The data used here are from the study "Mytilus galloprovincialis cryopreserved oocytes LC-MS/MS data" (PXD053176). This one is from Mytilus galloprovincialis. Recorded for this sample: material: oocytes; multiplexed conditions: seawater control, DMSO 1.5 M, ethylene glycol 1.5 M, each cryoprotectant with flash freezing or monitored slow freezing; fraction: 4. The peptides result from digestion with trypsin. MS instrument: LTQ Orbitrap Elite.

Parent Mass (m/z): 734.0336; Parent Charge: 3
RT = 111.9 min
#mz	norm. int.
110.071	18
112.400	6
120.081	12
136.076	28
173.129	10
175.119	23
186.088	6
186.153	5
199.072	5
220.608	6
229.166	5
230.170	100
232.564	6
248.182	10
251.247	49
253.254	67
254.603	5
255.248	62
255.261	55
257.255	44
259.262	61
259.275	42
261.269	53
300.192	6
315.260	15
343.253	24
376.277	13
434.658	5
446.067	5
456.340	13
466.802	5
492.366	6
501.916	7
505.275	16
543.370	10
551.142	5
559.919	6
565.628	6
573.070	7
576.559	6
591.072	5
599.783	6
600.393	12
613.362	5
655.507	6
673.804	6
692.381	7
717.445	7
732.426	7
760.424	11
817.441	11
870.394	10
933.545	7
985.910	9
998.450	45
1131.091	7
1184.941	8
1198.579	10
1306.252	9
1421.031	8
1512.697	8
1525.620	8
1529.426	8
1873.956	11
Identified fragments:
- 230.170: whole tag
- 998.450: y10
- 136.076: immonium Y
- 343.253: b1
- 175.119: y1
- 505.275: y5
- 315.260: a1
- 456.340: b2
- 600.393: b4
- 760.424: b5
- 817.441: b6
- 543.370: b3
- 870.394: y8
- 1198.579: y12
- 732.426: a5
- 599.783: y12^2+
Best candidate: (tmt)-ILSGC(cam)GGQSIGAYSDSSGVR
Probability: 99%
Modifications: a TMT 6/10/11-plex tag on the N-terminus and carbamidomethylation on C5 | Calculated monoisotopic mass: 2199.0793 Da | Mass error: -0.1 ppm | Explained intensity: 32% | Cleavages seen: 11 of 19 | Protein match: alanine transaminase (MGAL_10B083291, A0A8B6CBI6) | Observed mass: 2199.079 Da | Order taken from the database: G7-Q8, S9-I10, G11-A12, Y13-D15, S16-V19